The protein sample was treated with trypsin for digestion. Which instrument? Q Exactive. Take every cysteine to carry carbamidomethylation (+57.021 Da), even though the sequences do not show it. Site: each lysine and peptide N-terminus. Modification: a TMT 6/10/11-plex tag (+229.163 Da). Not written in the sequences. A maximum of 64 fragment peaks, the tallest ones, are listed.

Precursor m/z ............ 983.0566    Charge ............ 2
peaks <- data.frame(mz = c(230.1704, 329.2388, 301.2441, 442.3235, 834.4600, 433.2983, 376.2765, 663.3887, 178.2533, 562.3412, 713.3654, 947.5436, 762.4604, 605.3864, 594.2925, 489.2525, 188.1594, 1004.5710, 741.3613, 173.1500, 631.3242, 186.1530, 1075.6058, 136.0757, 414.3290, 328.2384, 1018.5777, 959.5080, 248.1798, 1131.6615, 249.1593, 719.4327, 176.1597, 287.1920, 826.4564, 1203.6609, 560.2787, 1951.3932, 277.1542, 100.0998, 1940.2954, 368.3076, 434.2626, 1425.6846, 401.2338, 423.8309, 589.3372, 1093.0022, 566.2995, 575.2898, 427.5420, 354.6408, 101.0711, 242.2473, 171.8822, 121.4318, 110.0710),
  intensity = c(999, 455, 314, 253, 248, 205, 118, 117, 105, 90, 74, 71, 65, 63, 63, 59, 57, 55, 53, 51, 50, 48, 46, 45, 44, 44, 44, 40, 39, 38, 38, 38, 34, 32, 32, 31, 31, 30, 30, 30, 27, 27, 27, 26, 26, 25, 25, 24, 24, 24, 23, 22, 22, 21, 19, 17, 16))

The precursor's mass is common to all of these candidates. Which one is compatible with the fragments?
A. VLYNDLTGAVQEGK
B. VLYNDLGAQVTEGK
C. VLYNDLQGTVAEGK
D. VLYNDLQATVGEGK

Best fit: B

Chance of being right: 0.99
Peak identities:
230.1704  whole tag
329.2388  b(1)
301.2441  a(1)
442.3235  b(2)
834.4600  b(5)
433.2983  y(2)
376.2765  y(1)
663.3887  y(4)
562.3412  y(3)
947.5436  b(6)
762.4604  y(5)
605.3864  b(3)
1004.5710  b(7)
1075.6058  b(8)
136.0757  immonium Y
414.3290  a(2)
1018.5777  y(8)
1131.6615  y(9)
249.1593  internal LY-CO
719.4327  b(4)
1203.6609  b(9)
277.1542  internal LY
101.0711  immonium Q